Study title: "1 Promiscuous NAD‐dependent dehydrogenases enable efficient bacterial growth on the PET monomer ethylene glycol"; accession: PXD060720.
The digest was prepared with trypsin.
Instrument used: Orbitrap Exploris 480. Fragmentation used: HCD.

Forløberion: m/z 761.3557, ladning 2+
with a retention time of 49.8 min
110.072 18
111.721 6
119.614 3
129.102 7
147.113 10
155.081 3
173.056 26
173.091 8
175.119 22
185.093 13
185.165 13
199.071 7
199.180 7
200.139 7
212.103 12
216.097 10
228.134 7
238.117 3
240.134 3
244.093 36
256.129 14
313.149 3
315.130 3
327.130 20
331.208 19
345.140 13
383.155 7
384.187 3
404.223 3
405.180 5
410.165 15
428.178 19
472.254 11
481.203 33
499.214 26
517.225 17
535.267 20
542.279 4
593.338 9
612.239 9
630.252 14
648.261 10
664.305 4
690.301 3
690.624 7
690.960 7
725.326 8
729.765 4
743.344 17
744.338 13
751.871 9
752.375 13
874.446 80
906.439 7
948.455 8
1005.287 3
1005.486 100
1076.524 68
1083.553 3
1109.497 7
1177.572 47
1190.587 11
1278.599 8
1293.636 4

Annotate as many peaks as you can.
| m/z | ion |
|---|---|
| 175.119 | y1 +R |
| 404.223 | y3 +QT |
| 535.267 | y4 +M |
| 664.305 | y5 +E |
| 874.446 | y7 +LP |
| 1005.486 | y8 +M |
| 1076.524 | y9 +A |
| 1177.572 | y10 +T |
| 173.056 | b2 +DG |
| 244.093 | b3 +A |
| 345.140 | b4 +T |
| 517.225 | b6 +TA |
| 648.261 | b7 +M |
| 744.338 | y6-17 |
| 327.130 | b4-18 |
| 428.178 | b5-18 |
| 499.214 | b6-18 |
| 630.252 | b7-18 |
| 743.344 | b8-18 |
| 216.097 | a3 |
| 155.081 | internal-AT-18 |
| 173.091 | internal-AT |
| 405.180 | internal-TTAM |

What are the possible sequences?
{"DGATTAMLPEMQTR": "high, 99%"}

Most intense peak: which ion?
Peak at m/z 1005.486, assigned y8: the last 8 residues (MLPEMQTR), charge 1+.